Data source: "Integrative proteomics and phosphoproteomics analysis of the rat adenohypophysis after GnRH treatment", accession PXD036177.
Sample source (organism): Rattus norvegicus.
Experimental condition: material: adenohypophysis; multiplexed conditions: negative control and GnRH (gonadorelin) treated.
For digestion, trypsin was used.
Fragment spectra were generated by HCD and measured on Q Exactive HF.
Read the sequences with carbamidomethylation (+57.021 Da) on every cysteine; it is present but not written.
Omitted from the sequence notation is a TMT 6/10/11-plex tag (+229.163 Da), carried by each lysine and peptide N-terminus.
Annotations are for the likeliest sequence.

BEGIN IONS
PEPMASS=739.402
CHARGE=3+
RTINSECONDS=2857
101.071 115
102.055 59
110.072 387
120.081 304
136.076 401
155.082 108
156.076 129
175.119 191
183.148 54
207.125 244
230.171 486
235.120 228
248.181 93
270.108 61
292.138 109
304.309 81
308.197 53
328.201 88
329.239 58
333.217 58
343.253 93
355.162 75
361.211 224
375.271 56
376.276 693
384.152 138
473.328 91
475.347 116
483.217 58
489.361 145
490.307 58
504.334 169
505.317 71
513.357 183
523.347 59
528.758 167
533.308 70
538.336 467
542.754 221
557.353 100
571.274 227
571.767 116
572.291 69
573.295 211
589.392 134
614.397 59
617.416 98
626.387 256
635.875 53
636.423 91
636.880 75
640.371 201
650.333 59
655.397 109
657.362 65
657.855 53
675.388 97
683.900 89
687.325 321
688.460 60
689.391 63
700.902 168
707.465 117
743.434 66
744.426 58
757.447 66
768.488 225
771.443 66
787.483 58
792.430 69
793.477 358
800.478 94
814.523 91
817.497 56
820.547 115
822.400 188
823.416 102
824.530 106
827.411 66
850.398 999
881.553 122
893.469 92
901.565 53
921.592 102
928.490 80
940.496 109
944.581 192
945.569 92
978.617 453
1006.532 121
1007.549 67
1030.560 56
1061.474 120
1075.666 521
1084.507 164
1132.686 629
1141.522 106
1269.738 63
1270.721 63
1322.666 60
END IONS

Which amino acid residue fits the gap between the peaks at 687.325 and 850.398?
The spacing of 163.073 matches tyrosine (Y), whose residue mass is 163.063.

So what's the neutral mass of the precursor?
Neutral mass = 3 × (m/z − 1.00728) = 2215.184 Da.

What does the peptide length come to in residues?
A total of 20 residues.

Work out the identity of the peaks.
immonium H = 110.072; immonium Y = 136.076; internal-GP = 155.082; y1 = 175.119; internal-PH-CO = 207.125; whole tag = 230.171; internal-PH = 235.120; internal-PDG = 270.108; internal-PHG = 292.138; a1 = 333.217; b1 = 361.211; y11++ = 538.336; b8++ = 542.754; b9++ = 571.274; b3 = 573.295; y6 = 614.397; y14-NH3++ = 675.388; y14++ = 683.900; b5 = 687.325; a6 = 822.400; y8 = 824.530; b6 = 850.398; y9 = 881.553; y19++ = 928.490; y10 = 978.617; y11 = 1075.666; b8 = 1084.507; y12 = 1132.686; b9 = 1141.522; y13 = 1269.738

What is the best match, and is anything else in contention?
{"MPDGGYPHGPPGPLGLLGVR": "very high"}